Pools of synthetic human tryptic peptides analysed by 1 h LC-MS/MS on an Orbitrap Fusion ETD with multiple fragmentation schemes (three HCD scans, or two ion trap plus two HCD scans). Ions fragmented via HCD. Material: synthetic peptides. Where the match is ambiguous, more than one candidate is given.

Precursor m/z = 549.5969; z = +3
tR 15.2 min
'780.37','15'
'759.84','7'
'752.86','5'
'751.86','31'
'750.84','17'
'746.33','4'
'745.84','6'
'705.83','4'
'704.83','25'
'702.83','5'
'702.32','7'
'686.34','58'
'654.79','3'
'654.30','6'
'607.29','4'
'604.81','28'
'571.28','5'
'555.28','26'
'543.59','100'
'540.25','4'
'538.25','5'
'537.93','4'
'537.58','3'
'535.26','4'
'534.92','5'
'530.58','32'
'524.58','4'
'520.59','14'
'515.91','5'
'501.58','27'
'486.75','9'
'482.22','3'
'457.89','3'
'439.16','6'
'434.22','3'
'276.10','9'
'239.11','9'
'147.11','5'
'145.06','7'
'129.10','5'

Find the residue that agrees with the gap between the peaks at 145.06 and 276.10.
The difference is 131.04, which corresponds to methionine (M), residue mass 131.04.

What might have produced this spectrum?
SGMYVHC(+57.02)KLHTGEK (confidence 99%)

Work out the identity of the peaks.
mz,ion
147.11,y1+
434.22,y4+
571.28,y5+
486.75,y8++
555.28,y9++
604.81,y10++
686.34,y11++
751.86,y12++
501.58,y12+++
780.37,y13++
520.59,y13+++
145.06,b2+
276.10,b3+
439.16,b4+
482.22,b8++
750.84,b13++
129.10,y1-H2O+
543.59,p-H2O+++
239.11,int(HT)